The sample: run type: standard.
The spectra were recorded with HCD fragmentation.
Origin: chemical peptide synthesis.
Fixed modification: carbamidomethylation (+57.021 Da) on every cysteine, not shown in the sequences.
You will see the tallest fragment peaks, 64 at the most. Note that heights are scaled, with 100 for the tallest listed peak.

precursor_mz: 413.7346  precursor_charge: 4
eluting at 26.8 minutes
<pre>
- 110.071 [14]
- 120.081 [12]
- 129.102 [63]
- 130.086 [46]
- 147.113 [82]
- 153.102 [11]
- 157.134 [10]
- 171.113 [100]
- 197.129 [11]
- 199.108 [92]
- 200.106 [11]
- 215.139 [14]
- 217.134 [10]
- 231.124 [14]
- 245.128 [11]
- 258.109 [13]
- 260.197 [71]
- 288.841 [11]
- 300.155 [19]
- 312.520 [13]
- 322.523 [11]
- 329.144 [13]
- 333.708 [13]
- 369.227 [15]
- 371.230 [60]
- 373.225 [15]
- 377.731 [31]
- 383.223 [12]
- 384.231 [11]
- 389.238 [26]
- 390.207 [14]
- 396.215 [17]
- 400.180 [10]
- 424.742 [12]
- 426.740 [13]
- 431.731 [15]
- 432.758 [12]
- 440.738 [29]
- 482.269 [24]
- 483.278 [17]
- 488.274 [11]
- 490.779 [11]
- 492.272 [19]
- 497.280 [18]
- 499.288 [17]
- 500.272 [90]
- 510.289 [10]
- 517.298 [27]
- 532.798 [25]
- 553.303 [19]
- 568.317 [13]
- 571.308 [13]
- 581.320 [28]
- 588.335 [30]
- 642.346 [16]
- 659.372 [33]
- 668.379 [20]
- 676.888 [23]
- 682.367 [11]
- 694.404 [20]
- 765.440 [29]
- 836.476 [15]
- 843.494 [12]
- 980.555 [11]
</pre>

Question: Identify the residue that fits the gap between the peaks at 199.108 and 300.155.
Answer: Spacing 101.047 -> threonine (T), residue mass 101.048.

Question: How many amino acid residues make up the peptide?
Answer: It contains 15 residues.

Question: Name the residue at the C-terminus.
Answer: Lysine, written K.

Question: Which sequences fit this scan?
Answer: TPTPFKHALAAQEIK (confidence 0.99)

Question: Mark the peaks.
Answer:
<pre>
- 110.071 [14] [imm H]
- 120.081 [12] [imm F]
- 129.102 [63] [y1-H2O]
- 130.086 [46] [y1-NH3]
- 147.113 [82] [y1]
- 153.102 [11] [?]
- 157.134 [10] [?]
- 171.113 [100] [a2]
- 197.129 [11] [?]
- 199.108 [92] [b2]
- 200.106 [11] [?]
- 215.139 [14] [?]
- 217.134 [10] [internal-PF-CO]
- 231.124 [14] [?]
- 245.128 [11] [internal-PF]
- 258.109 [13] [internal-QE]
- 260.197 [71] [y2]
- 288.841 [11] [?]
- 300.155 [19] [b3]
- 312.520 [13] [?]
- 322.523 [11] [?]
- 329.144 [13] [internal-AQE]
- 333.708 [13] [?]
- 369.227 [15] [?]
- 371.230 [60] [y3-H2O]
- 373.225 [15] [internal-PFK]
- 377.731 [31] [y7-H2O^2+]
- 383.223 [12] [?]
- 384.231 [11] [?]
- 389.238 [26] [y3]
- 390.207 [14] [?]
- 396.215 [17] [b7-H2O^2+]
- 400.180 [10] [internal-AAQE]
- 424.742 [12] [?]
- 426.740 [13] [?]
- 431.731 [15] [b8-H2O^2+]
- 432.758 [12] [?]
- 440.738 [29] [b8^2+]
- 482.269 [24] [y9-NH3^2+]
- 483.278 [17] [?]
- 488.274 [11] [b9-H2O^2+]
- 490.779 [11] [y9^2+]
- 492.272 [19] [?]
- 497.280 [18] [b9^2+]
- 499.288 [17] [y4-H2O]
- 500.272 [90] [y4-NH3]
- 510.289 [10] [?]
- 517.298 [27] [y4]
- 532.798 [25] [b10^2+]
- 553.303 [19] [?]
- 568.317 [13] [b11^2+]
- 571.308 [13] [y5-NH3]
- 581.320 [28] [internal-PFKHA]
- 588.335 [30] [y5]
- 642.346 [16] [y6-NH3]
- 659.372 [33] [y6]
- 668.379 [20] [y12-NH3^2+]
- 676.888 [23] [y12^2+]
- 682.367 [11] [?]
- 694.404 [20] [internal-PFKHAL]
- 765.440 [29] [?]
- 836.476 [15] [?]
- 843.494 [12] [y8]
- 980.555 [11] [y9]
</pre>

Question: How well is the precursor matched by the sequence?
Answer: The expected m/z is 413.7346, making the error 0.0 ppm.

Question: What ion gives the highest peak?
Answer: The peak at m/z 171.113 belongs to a2, i.e. the first 2 residues (TP), charge 1+, minus CO.

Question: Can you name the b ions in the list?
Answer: b2, b3, b8, b9, b10 and b11.

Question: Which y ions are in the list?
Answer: y1, y2, y3, y4, y5, y6, y8, y9 and y12.